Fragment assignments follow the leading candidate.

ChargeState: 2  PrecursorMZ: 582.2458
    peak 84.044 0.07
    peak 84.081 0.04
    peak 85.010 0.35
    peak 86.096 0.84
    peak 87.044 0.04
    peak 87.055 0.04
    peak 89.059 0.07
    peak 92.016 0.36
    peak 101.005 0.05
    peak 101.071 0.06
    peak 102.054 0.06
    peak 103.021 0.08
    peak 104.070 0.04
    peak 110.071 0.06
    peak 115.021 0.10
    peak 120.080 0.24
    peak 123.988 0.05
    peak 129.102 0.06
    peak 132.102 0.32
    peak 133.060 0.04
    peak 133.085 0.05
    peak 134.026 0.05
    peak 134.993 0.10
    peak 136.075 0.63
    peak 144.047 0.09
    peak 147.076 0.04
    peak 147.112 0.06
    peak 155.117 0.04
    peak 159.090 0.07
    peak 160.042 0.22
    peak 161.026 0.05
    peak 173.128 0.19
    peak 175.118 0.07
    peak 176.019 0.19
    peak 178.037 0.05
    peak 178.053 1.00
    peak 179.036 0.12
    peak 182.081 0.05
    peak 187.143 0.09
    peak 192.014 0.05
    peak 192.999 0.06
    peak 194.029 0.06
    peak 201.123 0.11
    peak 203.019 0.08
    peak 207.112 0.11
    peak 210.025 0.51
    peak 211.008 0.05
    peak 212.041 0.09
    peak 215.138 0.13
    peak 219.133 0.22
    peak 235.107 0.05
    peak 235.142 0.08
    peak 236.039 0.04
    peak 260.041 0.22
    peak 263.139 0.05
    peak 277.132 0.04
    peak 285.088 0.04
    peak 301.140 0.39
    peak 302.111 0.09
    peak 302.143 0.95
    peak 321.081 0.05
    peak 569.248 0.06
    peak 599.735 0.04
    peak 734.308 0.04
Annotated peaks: {"132.10": "y1", "219.13": "y2", "235.11": "b2", "201.12": "y2-H2O", "207.11": "a2", "86.10": "L/I immonium", "120.08": "F immonium", "136.08": "Y immonium"}
Best hit: FSGSGSGSDYSL
Estimated confidence: possible, 45%
Next best: none found
Neutral mass: 1162.477 Da

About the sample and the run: Source organism: Mus musculus. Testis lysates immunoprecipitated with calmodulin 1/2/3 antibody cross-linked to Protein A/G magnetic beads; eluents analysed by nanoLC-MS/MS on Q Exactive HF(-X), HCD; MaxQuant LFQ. Conditions of this sample: strain: C57BL/6J; material: testis; time: 8 weeks of age; extract: calmodulin immunoprecipitation eluate. The digestion used trypsin. For these measurements the instrument was Q Exactive HF. Charge deconvolution was applied to those fragments whose charge was readable.